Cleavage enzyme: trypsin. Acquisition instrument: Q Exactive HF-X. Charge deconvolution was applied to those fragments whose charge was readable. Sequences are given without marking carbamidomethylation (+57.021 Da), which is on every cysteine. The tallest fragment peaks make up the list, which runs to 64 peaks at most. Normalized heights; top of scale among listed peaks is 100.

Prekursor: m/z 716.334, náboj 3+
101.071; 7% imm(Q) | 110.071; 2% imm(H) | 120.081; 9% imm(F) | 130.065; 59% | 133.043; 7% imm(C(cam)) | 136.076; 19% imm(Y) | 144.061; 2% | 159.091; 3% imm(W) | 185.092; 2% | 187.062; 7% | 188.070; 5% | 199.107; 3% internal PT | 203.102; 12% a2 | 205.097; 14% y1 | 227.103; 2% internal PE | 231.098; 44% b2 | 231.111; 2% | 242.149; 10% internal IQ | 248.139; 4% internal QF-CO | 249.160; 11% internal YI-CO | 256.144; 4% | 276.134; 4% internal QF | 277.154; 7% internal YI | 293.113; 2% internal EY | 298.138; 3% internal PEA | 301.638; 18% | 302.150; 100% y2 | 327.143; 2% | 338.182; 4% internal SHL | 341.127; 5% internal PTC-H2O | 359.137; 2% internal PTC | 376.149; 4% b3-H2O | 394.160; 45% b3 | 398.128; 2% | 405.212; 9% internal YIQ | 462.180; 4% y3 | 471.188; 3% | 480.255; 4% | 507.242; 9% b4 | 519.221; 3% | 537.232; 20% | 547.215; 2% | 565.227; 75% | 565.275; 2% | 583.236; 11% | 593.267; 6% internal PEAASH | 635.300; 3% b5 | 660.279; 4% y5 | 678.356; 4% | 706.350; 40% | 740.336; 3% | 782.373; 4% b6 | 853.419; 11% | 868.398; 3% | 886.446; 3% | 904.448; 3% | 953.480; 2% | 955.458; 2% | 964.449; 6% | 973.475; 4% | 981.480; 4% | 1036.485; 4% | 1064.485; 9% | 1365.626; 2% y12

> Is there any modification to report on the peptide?
No, nothing to report.

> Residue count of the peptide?
Residues: 18.

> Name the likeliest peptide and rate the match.
TEYIQFPEAASHLPTCPW
Estimated confidence: 0.99

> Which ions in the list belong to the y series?
y1, y2, y3, y5 and y12.